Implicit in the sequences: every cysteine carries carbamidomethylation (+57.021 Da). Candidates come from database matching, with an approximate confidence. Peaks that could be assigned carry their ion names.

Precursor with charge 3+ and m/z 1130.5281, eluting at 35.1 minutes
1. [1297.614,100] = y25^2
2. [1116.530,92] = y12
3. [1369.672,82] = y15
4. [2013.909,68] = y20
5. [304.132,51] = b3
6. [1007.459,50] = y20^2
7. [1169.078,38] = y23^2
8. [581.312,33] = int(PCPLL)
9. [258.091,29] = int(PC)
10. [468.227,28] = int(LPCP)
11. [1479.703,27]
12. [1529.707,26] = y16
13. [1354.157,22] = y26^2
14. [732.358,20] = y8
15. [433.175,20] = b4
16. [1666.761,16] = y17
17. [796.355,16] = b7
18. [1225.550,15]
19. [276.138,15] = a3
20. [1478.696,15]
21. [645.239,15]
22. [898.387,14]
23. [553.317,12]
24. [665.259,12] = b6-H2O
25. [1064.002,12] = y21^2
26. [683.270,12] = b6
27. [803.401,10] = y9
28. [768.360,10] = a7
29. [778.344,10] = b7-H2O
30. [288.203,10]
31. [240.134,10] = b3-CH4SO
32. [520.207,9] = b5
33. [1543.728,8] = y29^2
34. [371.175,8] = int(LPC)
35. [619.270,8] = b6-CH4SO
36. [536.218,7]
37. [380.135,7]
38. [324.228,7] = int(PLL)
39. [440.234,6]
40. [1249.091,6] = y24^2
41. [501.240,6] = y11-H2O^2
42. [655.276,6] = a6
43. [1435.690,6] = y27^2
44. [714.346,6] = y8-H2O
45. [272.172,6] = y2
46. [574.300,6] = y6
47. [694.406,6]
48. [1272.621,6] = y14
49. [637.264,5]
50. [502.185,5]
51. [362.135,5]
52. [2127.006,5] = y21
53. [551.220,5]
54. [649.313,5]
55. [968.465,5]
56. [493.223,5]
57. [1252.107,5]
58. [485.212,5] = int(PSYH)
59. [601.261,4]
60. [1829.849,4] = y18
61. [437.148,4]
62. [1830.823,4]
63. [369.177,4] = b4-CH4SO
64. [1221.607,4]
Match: M(ox)GVESYLPCPLLPSYHCPGVPSEASAGSGTPR (0.99)
Theoretical neutral mass: 3388.5526 Da; Precursor error: +2.9 ppm; Intensity explained: 82%; Species: Homo sapiens; Precursor neutral mass: 3388.562 Da

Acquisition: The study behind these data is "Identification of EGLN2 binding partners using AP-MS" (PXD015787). Biological source: Homo sapiens. GST pull-down from cell lysates; proteins reduced, alkylated and trypsin-digested overnight; peptides desalted and analysed by nanoLC-MS/MS on Easy nLC 1000 coupled to Q Exactive HF. The sample: material: cell lysate GST pull-down; extract: GST affinity purification, tryptic peptides. The digestion used trypsin. These are HCD spectra.